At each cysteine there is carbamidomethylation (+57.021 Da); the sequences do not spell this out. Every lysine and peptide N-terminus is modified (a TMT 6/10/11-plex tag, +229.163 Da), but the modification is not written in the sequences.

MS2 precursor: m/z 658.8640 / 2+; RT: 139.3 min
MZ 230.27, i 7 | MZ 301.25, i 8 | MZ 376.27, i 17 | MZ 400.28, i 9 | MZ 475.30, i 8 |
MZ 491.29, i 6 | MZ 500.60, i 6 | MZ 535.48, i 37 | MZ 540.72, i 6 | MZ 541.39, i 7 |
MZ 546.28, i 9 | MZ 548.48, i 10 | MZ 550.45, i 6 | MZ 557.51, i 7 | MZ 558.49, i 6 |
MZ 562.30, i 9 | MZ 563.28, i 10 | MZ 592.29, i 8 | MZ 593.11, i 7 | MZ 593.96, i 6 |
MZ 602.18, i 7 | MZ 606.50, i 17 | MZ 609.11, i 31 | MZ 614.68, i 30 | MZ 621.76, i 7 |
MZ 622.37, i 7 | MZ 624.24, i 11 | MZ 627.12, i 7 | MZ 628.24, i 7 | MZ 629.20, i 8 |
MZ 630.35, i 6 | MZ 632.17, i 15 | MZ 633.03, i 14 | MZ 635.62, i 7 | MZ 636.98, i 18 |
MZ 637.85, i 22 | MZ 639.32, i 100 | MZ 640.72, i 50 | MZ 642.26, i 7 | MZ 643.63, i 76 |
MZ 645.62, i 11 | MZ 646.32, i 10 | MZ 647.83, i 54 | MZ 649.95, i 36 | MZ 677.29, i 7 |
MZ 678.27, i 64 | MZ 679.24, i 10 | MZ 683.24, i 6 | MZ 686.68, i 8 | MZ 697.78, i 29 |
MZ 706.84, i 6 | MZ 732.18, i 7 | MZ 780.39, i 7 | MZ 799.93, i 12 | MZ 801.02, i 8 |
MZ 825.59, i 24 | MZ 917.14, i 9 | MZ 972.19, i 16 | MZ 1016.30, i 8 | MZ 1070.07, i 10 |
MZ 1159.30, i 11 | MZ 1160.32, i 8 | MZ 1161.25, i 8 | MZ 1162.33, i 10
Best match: AVYDFFIGR (prob. 0.98)
Calculated mass: 1315.7128 Da; Bonds covered: 5 of 8; Protein match: Delta(14)-sterol reductase LBR (LBR, Q14739); Taxon: Homo sapiens; Observed mass: 1315.713 Da; Stretches of unproven order: F6-R9
Labelled peaks: 301.25 [b(1)+], 400.28 [b(2)+], 475.30 [y(4)-NH3+], 535.48 [a(3)+], 563.28 [b(3)+], 622.37 [y(5)-NH3+], 639.32 [y(5)+], 649.95 [parent-H2O++], 678.27 [b(4)+], 679.24 [b(4)+ iso1], 825.59 [b(5)+], 1016.30 [y(8)+]

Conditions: The sample derives from Homo sapiens. Recorded for this sample: run type: fraction series; material: hiPSC-derived pancreatic endocrine cells and adult pancreatic islets (mixed in TMT pool); extract: basic pH reversed-phase peptide fraction. The digestion used trypsin. Run on Orbitrap Fusion, fragmented with CID. Fragment tolerance: 0.5 m/z.